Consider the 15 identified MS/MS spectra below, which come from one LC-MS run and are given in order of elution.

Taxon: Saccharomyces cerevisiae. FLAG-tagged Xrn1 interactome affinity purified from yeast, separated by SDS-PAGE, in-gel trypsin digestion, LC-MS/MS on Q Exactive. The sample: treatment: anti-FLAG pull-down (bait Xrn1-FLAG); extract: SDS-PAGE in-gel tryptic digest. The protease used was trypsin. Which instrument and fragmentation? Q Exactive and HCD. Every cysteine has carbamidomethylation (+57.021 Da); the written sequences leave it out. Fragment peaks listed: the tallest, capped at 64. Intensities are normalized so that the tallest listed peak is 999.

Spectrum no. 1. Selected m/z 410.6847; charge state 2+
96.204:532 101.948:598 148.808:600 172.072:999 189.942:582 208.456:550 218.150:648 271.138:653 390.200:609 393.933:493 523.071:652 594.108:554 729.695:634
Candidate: GNVCGDAK (confidence 99%)
Precursor mass error: +0.4 ppm | Matched intensity: 36% | Bonds covered: 4 of 7 | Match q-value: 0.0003 | Protein: Elongation factor 1-alpha (TEF1, P02994)
Assigned peaks: 218.150 y2, 390.200 y4, 172.072 b2, 271.138 b3

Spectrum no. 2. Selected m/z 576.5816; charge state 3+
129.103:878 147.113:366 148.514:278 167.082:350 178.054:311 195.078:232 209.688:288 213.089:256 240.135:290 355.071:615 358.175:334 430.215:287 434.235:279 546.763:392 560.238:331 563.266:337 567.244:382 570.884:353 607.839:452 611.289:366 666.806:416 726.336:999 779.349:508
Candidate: EM[+15.9949]TEEKGQSEETADK (confidence 90%)
Precursor mass error: +1.5 ppm | Matched intensity: 52% | Bonds covered: 7 of 14 | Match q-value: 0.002 | Protein: Histidine--tRNA ligase, mitochondrial (HTS1, P07263)
Assigned peaks: 147.113 y1, 434.235 y4, 563.266 y5, 779.349 y7, 546.763 y10++, 611.289 y11++, 726.336 y13++, 129.103 y1-H2O, 666.806 y12-H2O++, 213.089 b2-CH4SO

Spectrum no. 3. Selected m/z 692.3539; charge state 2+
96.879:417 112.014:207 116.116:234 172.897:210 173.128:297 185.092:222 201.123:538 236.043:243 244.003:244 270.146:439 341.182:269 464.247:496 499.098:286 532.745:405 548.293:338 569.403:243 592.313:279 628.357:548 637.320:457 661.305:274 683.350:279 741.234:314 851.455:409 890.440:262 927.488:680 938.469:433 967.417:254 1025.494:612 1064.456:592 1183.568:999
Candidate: VTSASSTISNTSTK (confidence 90%)
Precursor mass error: +3.1 ppm | Matched intensity: 41% | Bonds covered: 5 of 13 | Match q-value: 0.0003 | Protein: General negative regulator of transcription subunit 3 (NOT3, P06102)
Assigned peaks: 637.320 y6, 851.455 y8, 938.469 y9, 1025.494 y10, 1183.568 y12, 201.123 b2, 270.146 b3-H2O, 341.182 b4-H2O, 173.128 a2, 683.350 precursor-H2O++

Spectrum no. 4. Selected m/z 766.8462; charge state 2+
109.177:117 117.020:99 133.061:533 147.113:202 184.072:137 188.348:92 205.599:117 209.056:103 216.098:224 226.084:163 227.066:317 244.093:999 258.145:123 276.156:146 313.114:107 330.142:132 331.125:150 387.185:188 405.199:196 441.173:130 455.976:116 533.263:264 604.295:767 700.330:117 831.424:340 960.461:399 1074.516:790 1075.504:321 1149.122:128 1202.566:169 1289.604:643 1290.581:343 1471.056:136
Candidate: DQSQNENLAQEEK (confidence 99%)
Precursor mass error: +1.8 ppm | Matched intensity: 75% | Bonds covered: 10 of 12 | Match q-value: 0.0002 | Protein: ER-derived vesicles protein ERV46 (ERV46, P39727)
Assigned peaks: 147.113 y1, 276.156 y2, 405.199 y3, 533.263 y4, 604.295 y5, 831.424 y7, 960.461 y8, 1074.516 y9, 1202.566 y10, 1289.604 y11, 244.093 b2, 331.125 b3, 258.145 y2-H2O, 387.185 y3-H2O, 700.330 y12-H2O++, 226.084 b2-H2O, 227.066 b2-NH3, 313.114 b3-H2O, 441.173 b4-H2O, 216.098 a2, 330.142 internal SQN

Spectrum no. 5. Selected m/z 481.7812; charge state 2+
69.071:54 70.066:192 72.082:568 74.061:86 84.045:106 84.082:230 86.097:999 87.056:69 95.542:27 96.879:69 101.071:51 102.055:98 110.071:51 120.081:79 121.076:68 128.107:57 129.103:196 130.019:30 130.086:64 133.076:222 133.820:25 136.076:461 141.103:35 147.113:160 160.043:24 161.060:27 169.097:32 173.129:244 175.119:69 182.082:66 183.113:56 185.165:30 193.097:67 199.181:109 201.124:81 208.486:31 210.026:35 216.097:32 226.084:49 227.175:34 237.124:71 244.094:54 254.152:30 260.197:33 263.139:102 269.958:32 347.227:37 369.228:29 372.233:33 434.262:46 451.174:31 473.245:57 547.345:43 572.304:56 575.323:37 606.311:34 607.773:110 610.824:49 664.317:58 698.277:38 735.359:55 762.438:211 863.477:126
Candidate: VTNTLSSLK (confidence 99%)
Precursor mass error: +3.6 ppm | Matched intensity: 52% | Bonds covered: 7 of 8 | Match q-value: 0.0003 | Protein: Protein LTV1 (LTV1, P34078)
Assigned peaks: 147.113 y1, 260.197 y2, 347.227 y3, 434.262 y4, 547.345 y5, 762.438 y7, 863.477 y8, 201.124 b2, 129.103 y1-H2O, 130.086 y1-NH3, 183.113 b2-H2O, 173.129 a2, 216.097 internal TN, 72.082 Imm-V, 74.061 Imm-T, 84.082 Imm-K-NH3, 86.097 Imm-L/I, 87.056 Imm-N

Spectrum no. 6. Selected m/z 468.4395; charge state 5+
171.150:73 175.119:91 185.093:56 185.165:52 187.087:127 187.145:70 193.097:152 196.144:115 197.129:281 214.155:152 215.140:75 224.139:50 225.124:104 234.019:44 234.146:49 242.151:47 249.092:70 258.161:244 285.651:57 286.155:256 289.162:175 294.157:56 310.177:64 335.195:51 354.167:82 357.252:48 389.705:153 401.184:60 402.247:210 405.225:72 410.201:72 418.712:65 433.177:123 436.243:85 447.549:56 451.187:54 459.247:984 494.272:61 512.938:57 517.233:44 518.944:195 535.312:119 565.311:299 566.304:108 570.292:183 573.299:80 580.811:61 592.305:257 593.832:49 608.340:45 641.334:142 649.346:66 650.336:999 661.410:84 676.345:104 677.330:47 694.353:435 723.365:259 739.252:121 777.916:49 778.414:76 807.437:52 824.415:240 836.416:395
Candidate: M[+15.9949]TTTIGYGSLHAGSHSVHGAPLK (confidence 90%)
Precursor mass error: +3.2 ppm | Matched intensity: 12% | Bonds covered: 8 of 22 | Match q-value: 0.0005 | Protein: Transketolase 1 (TKL1, P23254)
Assigned peaks: 357.252 y3, 580.811 y12++, 649.346 y13++, 777.916 y16++, 518.944 y16+++, 573.299 y17+++, 592.305 y18+++, 249.092 b2, 451.187 b4, 185.093 b2-CH4SO, 433.177 b4-H2O, 778.414 y16++ iso1

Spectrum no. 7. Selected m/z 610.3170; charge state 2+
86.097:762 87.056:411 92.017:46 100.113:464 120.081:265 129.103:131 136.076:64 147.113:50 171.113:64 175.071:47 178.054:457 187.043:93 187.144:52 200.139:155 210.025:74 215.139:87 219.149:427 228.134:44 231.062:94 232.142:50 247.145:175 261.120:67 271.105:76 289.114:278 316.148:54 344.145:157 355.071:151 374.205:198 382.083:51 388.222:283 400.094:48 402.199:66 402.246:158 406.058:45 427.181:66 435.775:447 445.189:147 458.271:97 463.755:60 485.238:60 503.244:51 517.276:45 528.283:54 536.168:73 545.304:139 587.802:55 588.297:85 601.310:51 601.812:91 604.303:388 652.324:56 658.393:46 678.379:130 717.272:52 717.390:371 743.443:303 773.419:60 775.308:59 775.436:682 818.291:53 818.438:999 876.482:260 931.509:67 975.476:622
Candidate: DDITPPAVYTK (confidence 99%)
Precursor mass error: +5.1 ppm | Matched intensity: 26% | Bonds covered: 5 of 10 | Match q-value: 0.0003 | Protein: Alpha-1,2-mannosyltransferase MNN2 (MNN2, P38069)
Assigned peaks: 147.113 y1, 678.379 y6, 775.436 y7, 388.222 y7++, 876.482 y8, 231.062 b2, 344.145 b3, 445.189 b4, 129.103 y1-H2O, 427.181 b4-H2O, 316.148 a3, 601.310 precursor-H2O++, 528.283 internal PPAVY, 86.097 Imm-L/I, 136.076 Imm-Y

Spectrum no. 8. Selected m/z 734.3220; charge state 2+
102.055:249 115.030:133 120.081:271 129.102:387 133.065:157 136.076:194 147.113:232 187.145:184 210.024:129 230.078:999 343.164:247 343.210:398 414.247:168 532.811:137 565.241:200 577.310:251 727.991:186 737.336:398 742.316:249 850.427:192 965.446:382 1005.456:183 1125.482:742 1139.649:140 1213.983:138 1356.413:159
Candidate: DNICDLCYAPAR (confidence 99%)
Precursor mass error: +0.8 ppm | Matched intensity: 56% | Bonds covered: 8 of 11 | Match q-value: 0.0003 | Protein: Phosphoribosylaminoimidazole carboxylase (ADE2, P21264)
Assigned peaks: 343.210 y3, 414.247 y4, 577.310 y5, 737.336 y6, 850.427 y7, 965.446 y8, 1125.482 y9, 230.078 b2, 343.164 b3, 136.076 Imm-Y

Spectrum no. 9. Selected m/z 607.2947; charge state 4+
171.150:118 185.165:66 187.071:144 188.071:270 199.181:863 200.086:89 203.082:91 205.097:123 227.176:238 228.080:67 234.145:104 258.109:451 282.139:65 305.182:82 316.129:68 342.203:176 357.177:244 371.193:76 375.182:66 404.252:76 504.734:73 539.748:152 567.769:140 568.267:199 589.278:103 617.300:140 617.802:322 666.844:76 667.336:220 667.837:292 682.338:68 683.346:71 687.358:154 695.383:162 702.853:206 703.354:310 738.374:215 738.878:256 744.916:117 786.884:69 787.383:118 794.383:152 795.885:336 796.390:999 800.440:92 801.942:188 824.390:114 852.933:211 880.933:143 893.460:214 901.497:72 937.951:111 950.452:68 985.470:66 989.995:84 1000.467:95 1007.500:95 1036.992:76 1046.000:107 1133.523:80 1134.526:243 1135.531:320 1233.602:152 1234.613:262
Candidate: HRGPDWSGNAVM[+15.9949]NSTIFVHER (confidence 90%)
Precursor mass error: +6.2 ppm | Matched intensity: 11% | Bonds covered: 8 of 20 | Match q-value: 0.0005 | Protein: Asparagine synthetase [glutamine-hydrolyzing] 2 (ASN2, P49090)
Assigned peaks: 687.358 y5, 800.440 y6, 901.497 y7, 795.885 y14++, 282.139 b5++, 375.182 b6++, 539.748 b10++, 589.278 b11++, 786.884 y14-H2O++, 787.383 y14-NH3++

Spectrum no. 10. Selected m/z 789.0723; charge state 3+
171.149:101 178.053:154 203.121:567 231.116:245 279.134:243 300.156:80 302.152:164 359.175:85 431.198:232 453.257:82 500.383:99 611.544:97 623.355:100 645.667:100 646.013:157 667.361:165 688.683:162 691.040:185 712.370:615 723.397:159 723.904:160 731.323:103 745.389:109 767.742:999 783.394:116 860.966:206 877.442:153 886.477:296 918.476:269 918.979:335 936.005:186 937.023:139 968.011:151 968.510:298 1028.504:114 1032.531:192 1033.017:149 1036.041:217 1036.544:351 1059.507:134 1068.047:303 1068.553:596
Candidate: MVAEVDM[+15.9949]KEALASGQFRPLTR (confidence 90%)
Precursor mass error: +0.9 ppm | Matched intensity: 68% | Bonds covered: 8 of 20 | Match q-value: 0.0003 | Protein: Elongation factor 3A (YEF3, P16521)
Assigned peaks: 623.355 y11++, 723.397 y13++, 860.966 y15++, 918.476 y16++, 968.011 y17++, 1032.531 y18++, 1068.047 y19++, 712.370 y19+++, 745.389 y20+++, 231.116 b2, 302.152 b3, 431.198 b4, 886.477 y16-CH4SO++, 936.005 y17-CH4SO++, 203.121 a2, 767.742 precursor-CH4SO+++, 783.394 precursor-NH3+++, 300.156 internal VAE, 723.904 y13++ iso1, 918.979 y16++ iso1, 968.510 y17++ iso1, 1068.553 y19++ iso1

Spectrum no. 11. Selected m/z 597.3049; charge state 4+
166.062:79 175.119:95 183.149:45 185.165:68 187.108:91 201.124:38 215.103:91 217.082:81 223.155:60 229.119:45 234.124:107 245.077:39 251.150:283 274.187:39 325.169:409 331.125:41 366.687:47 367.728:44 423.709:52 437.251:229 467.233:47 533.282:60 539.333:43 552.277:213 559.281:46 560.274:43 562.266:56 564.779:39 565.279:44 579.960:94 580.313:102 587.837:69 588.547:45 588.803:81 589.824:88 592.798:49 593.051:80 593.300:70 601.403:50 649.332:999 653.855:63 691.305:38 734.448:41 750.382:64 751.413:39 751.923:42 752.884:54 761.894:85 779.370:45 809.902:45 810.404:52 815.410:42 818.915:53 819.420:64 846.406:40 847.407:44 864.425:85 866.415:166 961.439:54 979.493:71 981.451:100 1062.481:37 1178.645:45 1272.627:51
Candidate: LHSELKLDELQTDNTPDYVR (confidence 99%)
Precursor mass error: +3.9 ppm | Matched intensity: 69% | Bonds covered: 12 of 19 | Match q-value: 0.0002 | Protein: Threonine dehydratase, mitochondrial (ILV1, P00927)
Assigned peaks: 175.119 y1, 274.187 y2, 437.251 y3, 552.277 y4, 649.332 y5, 325.169 y5++, 750.382 y6, 864.425 y7, 251.150 b2, 580.313 b5, 533.282 b9++, 1178.645 b10, 589.824 b10++, 653.855 b11++, 761.894 b13++, 818.915 b14++, 579.960 b15+++, 366.687 y6-H2O++, 846.406 y7-H2O, 423.709 y7-H2O++, 961.439 y8-H2O, 1062.481 y9-H2O, 752.884 b13-H2O++, 809.902 b14-H2O++, 810.404 b14-NH3++, 223.155 a2, 592.798 precursor-H2O++++, 593.051 precursor-NH3++++, 201.124 internal LD-CO, 217.082 internal SE, 229.119 internal LD, 245.077 internal DE, 331.125 internal TDN, 593.300 precursor-NH3++++ iso1, 819.420 b14++ iso1

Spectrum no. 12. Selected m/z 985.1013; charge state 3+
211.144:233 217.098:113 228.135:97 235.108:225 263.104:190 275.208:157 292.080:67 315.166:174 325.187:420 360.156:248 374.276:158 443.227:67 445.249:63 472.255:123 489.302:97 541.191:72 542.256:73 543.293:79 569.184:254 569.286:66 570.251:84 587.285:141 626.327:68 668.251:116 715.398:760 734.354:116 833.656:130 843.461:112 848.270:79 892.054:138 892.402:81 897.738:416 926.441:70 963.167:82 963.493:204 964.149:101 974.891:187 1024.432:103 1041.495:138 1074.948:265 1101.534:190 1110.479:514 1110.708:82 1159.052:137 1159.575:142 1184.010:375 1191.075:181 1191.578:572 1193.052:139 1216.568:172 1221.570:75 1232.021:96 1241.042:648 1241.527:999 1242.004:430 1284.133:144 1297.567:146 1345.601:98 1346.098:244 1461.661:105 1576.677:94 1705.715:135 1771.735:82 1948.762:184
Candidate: FDPINFATVDEEDDEDEEQPEDVKK (confidence 99%)
Precursor mass error: +5.0 ppm | Matched intensity: 56% | Bonds covered: 16 of 24 | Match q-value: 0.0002 | Protein: RNA polymerase II-associated protein 1 (PAF1, P38351)
Assigned peaks: 275.208 y2, 374.276 y3, 489.302 y4, 715.398 y6, 843.461 y7, 1101.534 y9, 1216.568 y10, 1345.601 y11, 1948.762 y16, 974.891 y16++, 1024.432 y17++, 1074.948 y18++, 1110.479 y19++, 1184.010 y20++, 1241.042 y21++, 1297.567 y22++, 1346.098 y23++, 897.738 y23+++, 263.104 b2, 360.156 b3, 587.285 b5, 734.354 b6, 1232.021 y21-H2O++, 570.251 b5-NH3, 235.108 a2, 211.144 internal PI, 228.135 internal IN, 325.187 internal PIN, 472.255 internal PINF, 543.293 internal PINFA

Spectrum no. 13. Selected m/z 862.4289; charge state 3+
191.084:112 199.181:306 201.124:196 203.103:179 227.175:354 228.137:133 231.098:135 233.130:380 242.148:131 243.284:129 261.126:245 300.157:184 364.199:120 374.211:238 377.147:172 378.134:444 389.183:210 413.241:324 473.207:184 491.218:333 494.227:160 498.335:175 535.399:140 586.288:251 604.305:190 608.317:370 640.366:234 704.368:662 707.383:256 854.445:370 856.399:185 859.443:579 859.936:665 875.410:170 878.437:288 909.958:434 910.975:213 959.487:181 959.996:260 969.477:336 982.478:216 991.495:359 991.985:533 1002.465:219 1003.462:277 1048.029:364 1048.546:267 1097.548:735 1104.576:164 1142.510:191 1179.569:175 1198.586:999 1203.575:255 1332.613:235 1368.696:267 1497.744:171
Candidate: TEM[+15.9949]LLYTPAYEHFGIVPLEAM[+15.9949]K (confidence 90%)
Precursor mass error: +2.1 ppm | Matched intensity: 36% | Bonds covered: 8 of 21 | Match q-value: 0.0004 | Protein: Alpha-1,3/1,6-mannosyltransferase ALG2 (ALG2, P43636)
Assigned peaks: 494.227 y4, 704.368 y6, 859.443 y15++, 909.958 y16++, 991.495 y17++, 1048.029 y18++, 1104.576 y19++, 231.098 b2, 378.134 b3, 491.218 b4, 604.305 b5, 640.366 y6-CH4SO, 1368.696 y12-H2O, 959.487 y17-CH4SO++, 982.478 y17-H2O++, 473.207 b4-H2O, 586.288 b5-H2O, 203.103 a2, 374.211 internal M[+15.9949]LL, 959.996 y17-CH4SO++ iso1

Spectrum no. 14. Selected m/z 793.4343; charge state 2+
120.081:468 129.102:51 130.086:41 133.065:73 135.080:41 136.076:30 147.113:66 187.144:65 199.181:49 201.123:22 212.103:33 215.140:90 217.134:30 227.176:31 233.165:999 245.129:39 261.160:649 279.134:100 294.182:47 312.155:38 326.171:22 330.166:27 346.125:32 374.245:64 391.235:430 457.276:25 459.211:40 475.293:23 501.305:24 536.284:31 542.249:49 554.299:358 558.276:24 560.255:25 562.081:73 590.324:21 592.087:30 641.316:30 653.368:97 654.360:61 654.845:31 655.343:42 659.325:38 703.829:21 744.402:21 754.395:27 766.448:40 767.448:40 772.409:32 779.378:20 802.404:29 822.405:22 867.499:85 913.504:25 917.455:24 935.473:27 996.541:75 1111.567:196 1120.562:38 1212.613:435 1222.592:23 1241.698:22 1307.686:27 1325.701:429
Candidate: FILTDETLVYPFK (confidence 99%)
Precursor mass error: +6.4 ppm | Matched intensity: 84% | Bonds covered: 11 of 12 | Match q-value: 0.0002 | Protein: Pentafunctional AROM polypeptide (ARO1, P08566)
Assigned peaks: 147.113 y1, 294.182 y2, 391.235 y3, 554.299 y4, 653.368 y5, 766.448 y6, 867.499 y7, 996.541 y8, 1111.567 y9, 1212.613 y10, 1325.701 y11, 261.160 b2, 374.245 b3, 475.293 b4, 590.324 b5, 129.102 y1-H2O, 130.086 y1-NH3, 536.284 y4-H2O, 1307.686 y11-H2O, 654.845 y11-NH3++, 802.404 b7-H2O, 233.165 a2, 187.144 internal LT-CO, 199.181 internal IL-CO, 215.140 internal LT, 217.134 internal PF-CO, 227.176 internal IL, 245.129 internal PF, 312.155 internal LTD-H2O, 330.166 internal LTD, 346.125 internal TDE, 459.211 internal LTDE, 120.081 Imm-F, 136.076 Imm-Y, 655.343 y11-NH3++ iso1

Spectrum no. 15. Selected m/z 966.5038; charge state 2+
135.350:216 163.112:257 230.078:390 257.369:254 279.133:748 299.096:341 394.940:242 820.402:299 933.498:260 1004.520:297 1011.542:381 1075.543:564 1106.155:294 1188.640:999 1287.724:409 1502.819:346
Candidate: NDSLSGAVIAAIM[+15.9949]QEAGLR (confidence 90%)
Precursor mass error: +7.7 ppm | Matched intensity: 62% | Bonds covered: 8 of 18 | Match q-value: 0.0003 | Protein: 26S proteasome regulatory subunit 6B homolog (RPT3, P33298)
Assigned peaks: 820.402 y7, 933.498 y8, 1004.520 y9, 1075.543 y10, 1188.640 y11, 1287.724 y12, 1502.819 y15, 230.078 b2, 299.096 b3-H2O